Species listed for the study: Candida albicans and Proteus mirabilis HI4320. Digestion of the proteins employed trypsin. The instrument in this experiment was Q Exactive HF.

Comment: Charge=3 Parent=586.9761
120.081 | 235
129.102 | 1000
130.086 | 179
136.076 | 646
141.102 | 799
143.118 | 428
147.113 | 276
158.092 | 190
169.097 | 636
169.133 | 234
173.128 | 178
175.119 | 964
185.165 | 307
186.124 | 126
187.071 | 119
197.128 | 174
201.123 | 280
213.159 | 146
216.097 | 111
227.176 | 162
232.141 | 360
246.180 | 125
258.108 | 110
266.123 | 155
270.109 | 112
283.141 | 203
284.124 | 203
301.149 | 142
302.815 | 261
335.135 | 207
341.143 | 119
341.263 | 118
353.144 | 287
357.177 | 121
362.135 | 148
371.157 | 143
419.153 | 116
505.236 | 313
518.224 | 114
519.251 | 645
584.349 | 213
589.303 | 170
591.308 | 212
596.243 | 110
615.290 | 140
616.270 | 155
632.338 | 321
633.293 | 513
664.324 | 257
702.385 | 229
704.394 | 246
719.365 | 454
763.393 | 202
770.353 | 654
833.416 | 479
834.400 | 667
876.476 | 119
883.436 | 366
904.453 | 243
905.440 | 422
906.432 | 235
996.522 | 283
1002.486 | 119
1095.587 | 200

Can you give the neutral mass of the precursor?
From (m/z − 1.00728) × 3 we get 1757.906 Da.

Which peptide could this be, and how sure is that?
KGDYTVVIIHQTNDR
Chance of being right: 0.99

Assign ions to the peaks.
y1 (175.119) | y4 (505.236) | y5 (633.293) | y6 (770.353) | y7 (883.436) | y8 (996.522) | y9 (1095.587) | b2 (186.124) | b3 (301.149) | b6 (664.324) | b7 (763.393) | b8 (876.476) | y1-NH3 (158.092) | y5-H2O (615.290) | y5-NH3 (616.270) | b2-NH3 (169.097) | b3-H2O (283.141) | b3-NH3 (284.124) | imm. Y (136.076)